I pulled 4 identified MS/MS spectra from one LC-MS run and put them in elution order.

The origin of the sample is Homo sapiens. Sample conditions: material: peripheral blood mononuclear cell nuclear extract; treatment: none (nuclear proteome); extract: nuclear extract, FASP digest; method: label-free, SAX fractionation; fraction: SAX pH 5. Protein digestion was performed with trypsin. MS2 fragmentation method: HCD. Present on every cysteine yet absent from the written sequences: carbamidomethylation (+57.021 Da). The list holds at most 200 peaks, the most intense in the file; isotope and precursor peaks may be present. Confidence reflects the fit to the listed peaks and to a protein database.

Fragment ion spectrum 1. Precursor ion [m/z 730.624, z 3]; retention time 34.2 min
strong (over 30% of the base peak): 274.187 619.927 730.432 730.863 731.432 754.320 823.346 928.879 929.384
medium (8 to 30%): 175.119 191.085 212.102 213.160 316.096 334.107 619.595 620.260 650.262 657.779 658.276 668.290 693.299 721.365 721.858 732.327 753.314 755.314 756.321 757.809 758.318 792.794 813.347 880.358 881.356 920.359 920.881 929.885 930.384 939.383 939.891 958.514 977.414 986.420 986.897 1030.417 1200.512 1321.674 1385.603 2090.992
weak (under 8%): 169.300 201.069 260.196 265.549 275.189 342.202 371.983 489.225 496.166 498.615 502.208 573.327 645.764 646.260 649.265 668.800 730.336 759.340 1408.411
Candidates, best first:
1. MSDPNMEANSHYGHN(deam)DDVR | 0.99
Elemental formula: C87H128N28O35S2
Protein match: Platelet endothelial cell adhesion molecule (PECAM1, P16284)
Location: 652-670
Protein's organism: Homo sapiens
Peak labels:
m/z 175.119: y1
m/z 191.085: a2
m/z 201.069: b2-H2O
m/z 212.102: int. PN
m/z 274.187: y2
m/z 275.189: y2 isotope
m/z 316.096: b3-H2O
m/z 334.107: b3
m/z 502.208: int. NSHY
m/z 619.595: y16(3+)
m/z 619.927: y16(3+) isotope
m/z 620.260: y16(3+) 2nd isotope
m/z 649.265: y11-NH3(2+)
m/z 657.779: y11(2+)
m/z 658.276: y11(2+) isotope
m/z 693.299: y12(2+)
m/z 757.809: y13(2+)
m/z 813.347: y7
m/z 823.346: y14(2+)
m/z 880.358: y15(2+)
m/z 920.359: y16-NH3(2+)
m/z 928.879: y16(2+)
m/z 929.384: y16(2+) isotope
m/z 929.885: y16(2+) 2nd isotope
m/z 930.384: y16(2+) 3rd isotope
m/z 1200.512: y10
m/z 1385.603: y12

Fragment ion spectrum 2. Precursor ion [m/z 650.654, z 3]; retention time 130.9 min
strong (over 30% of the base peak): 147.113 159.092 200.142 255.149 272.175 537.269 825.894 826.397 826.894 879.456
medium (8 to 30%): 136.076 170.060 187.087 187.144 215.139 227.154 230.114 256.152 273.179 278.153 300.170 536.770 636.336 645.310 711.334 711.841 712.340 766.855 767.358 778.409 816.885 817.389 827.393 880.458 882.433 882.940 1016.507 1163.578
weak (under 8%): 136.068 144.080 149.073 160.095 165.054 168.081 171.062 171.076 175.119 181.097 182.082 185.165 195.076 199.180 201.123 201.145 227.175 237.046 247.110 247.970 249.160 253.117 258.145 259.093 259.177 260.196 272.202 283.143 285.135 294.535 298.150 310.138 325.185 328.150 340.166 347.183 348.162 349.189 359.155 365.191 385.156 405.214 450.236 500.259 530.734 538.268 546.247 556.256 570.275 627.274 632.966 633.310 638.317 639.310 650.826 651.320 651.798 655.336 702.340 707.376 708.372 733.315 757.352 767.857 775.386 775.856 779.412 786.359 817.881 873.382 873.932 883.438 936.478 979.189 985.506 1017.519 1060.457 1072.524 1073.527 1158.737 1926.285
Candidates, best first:
1. WLTQEEFHTAAVSTAMK | 0.99
Elemental formula: C87H132N22O27S
Protein match: Adenine DNA glycosylase (MUTYH, Q9UIF7)
Location: 472-488
Protein's organism: Homo sapiens
Peak labels:
m/z 147.113: y1
m/z 159.092: imm(W)
m/z 160.095: imm(W) isotope
m/z 187.144: int. LT-CO
m/z 215.139: int. LT
m/z 230.114: int. TQ
m/z 258.145: int. AVS
m/z 259.093: int. EE
m/z 272.175: a2
m/z 273.179: a2 isotope
m/z 278.153: y2
m/z 285.135: int. FH
m/z 300.170: b2
m/z 349.189: y3
m/z 359.155: int. TQE
m/z 450.236: y4
m/z 537.269: y5
m/z 538.268: y5 isotope
m/z 636.336: y6
m/z 702.340: y13-H2O(2+)
m/z 707.376: y7
m/z 708.372: y7 isotope
m/z 711.334: y13(2+)
m/z 711.841: y13(2+) isotope
m/z 766.855: y14-NH3(2+)
m/z 767.358: y14-NH3(2+) isotope
m/z 767.857: y14-NH3(2+) 2nd isotope
m/z 778.409: y8
m/z 779.412: y8 isotope
m/z 816.885: y15-H2O(2+)
m/z 817.389: y15-NH3(2+)
m/z 825.894: y15(2+)
m/z 826.397: y15(2+) isotope
m/z 826.894: y15(2+) 2nd isotope
m/z 827.393: y15(2+) 3rd isotope
m/z 873.932: y16-NH3(2+)
m/z 879.456: y9
m/z 880.458: y9 isotope
m/z 882.433: y16(2+)
m/z 882.940: y16(2+) isotope
m/z 883.438: y16(2+) 2nd isotope
m/z 1016.507: y10
m/z 1017.519: y10 isotope
m/z 1163.578: y11

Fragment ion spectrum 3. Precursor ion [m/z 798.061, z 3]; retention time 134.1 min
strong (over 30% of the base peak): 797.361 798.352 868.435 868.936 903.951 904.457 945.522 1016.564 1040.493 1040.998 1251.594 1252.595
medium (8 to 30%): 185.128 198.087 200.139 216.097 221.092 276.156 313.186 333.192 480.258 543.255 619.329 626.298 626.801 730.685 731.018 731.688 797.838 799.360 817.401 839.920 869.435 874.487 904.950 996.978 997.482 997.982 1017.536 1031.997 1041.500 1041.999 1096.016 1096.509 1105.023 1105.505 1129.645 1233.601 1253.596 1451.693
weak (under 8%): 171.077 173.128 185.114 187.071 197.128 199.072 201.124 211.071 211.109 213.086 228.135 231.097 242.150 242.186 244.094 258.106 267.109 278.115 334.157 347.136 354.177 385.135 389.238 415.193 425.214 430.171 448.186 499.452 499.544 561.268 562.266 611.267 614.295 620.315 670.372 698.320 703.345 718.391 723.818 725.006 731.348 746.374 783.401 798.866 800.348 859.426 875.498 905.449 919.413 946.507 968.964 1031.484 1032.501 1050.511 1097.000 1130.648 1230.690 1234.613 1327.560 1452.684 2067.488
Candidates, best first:
1. ALQSGEAGGGLSLPHAEAHEFWK | 0.99
Elemental formula: C107H158N30O33
Protein match: Nonsense-mediated mRNA decay factor SMG8 (SMG8, Q8ND04)
Location: 168-190
Protein's organism: Homo sapiens
Peak labels:
m/z 173.128: int. LS-CO
m/z 185.128: b2
m/z 187.071: int. GE
m/z 198.087: int. QS-H2O
m/z 201.124: int. LS
m/z 216.097: int. QS
m/z 228.135: int. GGL
m/z 242.150: int. LQ
m/z 258.106: int. GEA
m/z 267.109: int. HE
m/z 313.186: b3
m/z 333.192: y2
m/z 334.157: int. FW
m/z 480.258: y3
m/z 626.298: y10(2+)
m/z 626.801: y10(2+) isotope
m/z 746.374: y5
m/z 817.401: y6
m/z 839.920: y15(2+)
m/z 859.426: y16-H2O(2+)
m/z 868.435: y16(2+)
m/z 868.936: y16(2+) isotope
m/z 869.435: y16(2+) 2nd isotope
m/z 903.951: y17(2+)
m/z 904.457: y17(2+) isotope
m/z 996.978: y19(2+)
m/z 997.482: y19(2+) isotope
m/z 997.982: y19(2+) 2nd isotope
m/z 1031.484: y20-H2O(2+)
m/z 1031.997: y20-NH3(2+)
m/z 1032.501: y20-NH3(2+) isotope
m/z 1040.493: y20(2+)
m/z 1040.998: y20(2+) isotope
m/z 1041.500: y20(2+) 2nd isotope
m/z 1041.999: y20(2+) 3rd isotope
m/z 1096.016: y21-NH3(2+)
m/z 1096.509: y21-NH3(2+) isotope
m/z 1233.601: y10-H2O
m/z 1234.613: y10-H2O isotope
m/z 1251.594: y10
m/z 1252.595: y10 isotope
m/z 1253.596: y10 2nd isotope
m/z 1451.693: y12

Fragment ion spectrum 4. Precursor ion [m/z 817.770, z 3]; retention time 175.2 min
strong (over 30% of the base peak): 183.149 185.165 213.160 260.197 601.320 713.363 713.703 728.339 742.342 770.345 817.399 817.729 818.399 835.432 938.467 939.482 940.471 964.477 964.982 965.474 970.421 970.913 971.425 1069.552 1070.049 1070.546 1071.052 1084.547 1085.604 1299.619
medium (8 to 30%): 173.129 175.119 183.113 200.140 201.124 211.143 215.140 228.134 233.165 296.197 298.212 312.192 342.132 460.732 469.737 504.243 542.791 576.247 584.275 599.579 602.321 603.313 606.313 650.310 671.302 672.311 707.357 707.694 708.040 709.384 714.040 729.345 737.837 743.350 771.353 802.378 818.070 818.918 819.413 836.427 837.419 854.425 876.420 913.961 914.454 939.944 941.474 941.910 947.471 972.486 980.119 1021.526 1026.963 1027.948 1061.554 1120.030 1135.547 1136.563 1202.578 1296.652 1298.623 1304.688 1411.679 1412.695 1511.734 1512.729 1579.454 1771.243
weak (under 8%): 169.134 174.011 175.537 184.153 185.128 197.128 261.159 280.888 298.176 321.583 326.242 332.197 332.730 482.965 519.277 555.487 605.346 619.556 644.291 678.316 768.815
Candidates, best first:
1. LSIPITSNTLIYYHPHPEDIK | 0.99
Elemental formula: C114H175N27O33
Protein match: Caspase recruitment domain-containing protein 8 (CARD8, Q9Y2G2)
Location: 311-331
Protein's organism: Homo sapiens
Peak labels:
m/z 173.129: a2
m/z 183.113: b2-H2O
m/z 201.124: b2
m/z 260.197: y2
m/z 296.197: b3-H2O
m/z 298.176: int. SIP
m/z 312.192: int. PIT
m/z 342.132: int. PED
m/z 601.320: y5
m/z 602.321: y5 isotope
m/z 835.432: y7
m/z 913.961: y15(2+)
m/z 964.477: y16(2+)
m/z 964.982: y16(2+) isotope
m/z 972.486: y8
m/z 1069.552: y18(2+)
m/z 1070.049: y18(2+) isotope
m/z 1070.546: y18(2+) 2nd isotope
m/z 1071.052: y18(2+) 3rd isotope
m/z 1135.547: y9
m/z 1298.623: y10
m/z 1299.619: y10 isotope